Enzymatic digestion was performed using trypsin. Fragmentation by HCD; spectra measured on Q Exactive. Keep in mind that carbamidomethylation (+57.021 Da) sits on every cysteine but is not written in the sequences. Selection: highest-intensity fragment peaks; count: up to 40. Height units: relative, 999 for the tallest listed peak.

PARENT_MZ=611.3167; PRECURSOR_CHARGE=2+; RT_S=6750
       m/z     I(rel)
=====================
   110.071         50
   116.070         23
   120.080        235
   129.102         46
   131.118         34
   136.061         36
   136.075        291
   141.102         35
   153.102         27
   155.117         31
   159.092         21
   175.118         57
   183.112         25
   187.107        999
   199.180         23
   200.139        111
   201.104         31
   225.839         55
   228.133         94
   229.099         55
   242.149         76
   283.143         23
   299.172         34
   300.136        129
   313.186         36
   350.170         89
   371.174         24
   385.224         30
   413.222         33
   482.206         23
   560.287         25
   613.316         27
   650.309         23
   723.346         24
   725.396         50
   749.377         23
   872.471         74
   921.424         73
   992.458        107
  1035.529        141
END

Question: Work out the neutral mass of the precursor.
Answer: 1220.619 Da, calculated as (m/z − 1.00728) × 2.

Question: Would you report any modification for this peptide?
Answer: The answer is no.

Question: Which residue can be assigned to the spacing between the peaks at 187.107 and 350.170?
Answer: Delta = 163.063; match: tyrosine (Y) (residue mass 163.063).

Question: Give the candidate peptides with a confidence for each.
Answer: LQAPMALFYPA
Estimated confidence: secure

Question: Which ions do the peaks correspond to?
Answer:
- y2, 187.107
- y3, 350.170
- b2, 242.149
- b3, 313.186
- b7, 725.396
- b8, 872.471
- b9, 1035.529
- internal PM-CO, 201.104
- internal PM, 229.099
- internal APM, 300.136
- internal APMA, 371.174
- internal PMAL, 413.222
- internal PMALF, 560.287
- internal PMALFY, 723.346
- imm. F, 120.080
- imm. Y, 136.075

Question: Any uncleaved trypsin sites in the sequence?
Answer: None were missed.